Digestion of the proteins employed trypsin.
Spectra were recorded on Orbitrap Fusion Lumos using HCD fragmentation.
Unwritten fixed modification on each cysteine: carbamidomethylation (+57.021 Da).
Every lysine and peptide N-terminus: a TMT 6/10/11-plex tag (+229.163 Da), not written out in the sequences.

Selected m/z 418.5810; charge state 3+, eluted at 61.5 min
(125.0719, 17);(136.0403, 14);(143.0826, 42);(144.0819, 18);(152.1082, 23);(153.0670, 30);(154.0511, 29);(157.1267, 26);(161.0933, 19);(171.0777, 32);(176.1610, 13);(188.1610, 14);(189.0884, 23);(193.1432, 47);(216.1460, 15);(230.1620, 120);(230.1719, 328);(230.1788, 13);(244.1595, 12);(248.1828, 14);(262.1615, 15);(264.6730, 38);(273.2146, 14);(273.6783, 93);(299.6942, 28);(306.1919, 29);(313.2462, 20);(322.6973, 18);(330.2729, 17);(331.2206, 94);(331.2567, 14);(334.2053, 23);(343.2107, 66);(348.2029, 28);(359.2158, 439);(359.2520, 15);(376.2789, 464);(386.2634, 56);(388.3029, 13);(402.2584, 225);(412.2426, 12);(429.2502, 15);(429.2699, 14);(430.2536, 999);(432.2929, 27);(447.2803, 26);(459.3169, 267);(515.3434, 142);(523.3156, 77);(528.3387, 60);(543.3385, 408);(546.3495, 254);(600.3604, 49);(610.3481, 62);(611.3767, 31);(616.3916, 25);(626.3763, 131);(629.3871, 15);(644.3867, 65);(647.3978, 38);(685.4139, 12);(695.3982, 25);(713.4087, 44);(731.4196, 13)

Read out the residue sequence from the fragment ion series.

The precursor is at m/z 418.5810, its charge is 3+, and its neutral mass is 1252.721 Da.

Starting from water plus a proton (19.018), the y series reads from the C-terminus:
y1 376.2789: +357.2611 = K(+229.16)
y2 523.3156: +147.0367 = M(+15.99)
y3 610.3481: +87.0325 = S
Subtracting the last y ion from MH+: 643.38 = an open gap

b series, read from the N-terminus, starting from a proton (1.007):
b1 359.2158: +358.2085 = E with the terminal +229.16
b2 430.2536: +71.0378 = A
b3 543.3385: +113.0849 = L/I
b4 644.3867: +101.0482 = T
b5 731.4196: +87.0329 = S
The whole peptide (MH+ - H2O) lies 504.30 above the last b ion, matching a gap that fits K(+229.16) + M(+15.99) (order open)

The matching peptide is EALTSM(ox)K; 1252.710 Da is its calculated mass. Caveat: nothing in these steps tells L from I.

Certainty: firm
Ion assignments:
430.2536: b2
376.2789: y1
359.2158: b1
543.3385: b3
230.1719: intact tag
459.3169: y2-CH4SO
546.3495: y3-CH4SO
402.2584: a2
515.3434: a3
626.3763: b4-H2O
230.1620: y2-CH4SO++
331.2206: a1
523.3156: y2
644.3867: b4
610.3481: y3
713.4087: b5-H2O
647.3978: y4-CH4SO
171.0777: TS-H2O internal
616.3916: a4
189.0884: TS internal
161.0933: TS-CO internal
359.2520: y1-NH3
262.1615: y2++
731.4196: b5
412.2426: b2-H2O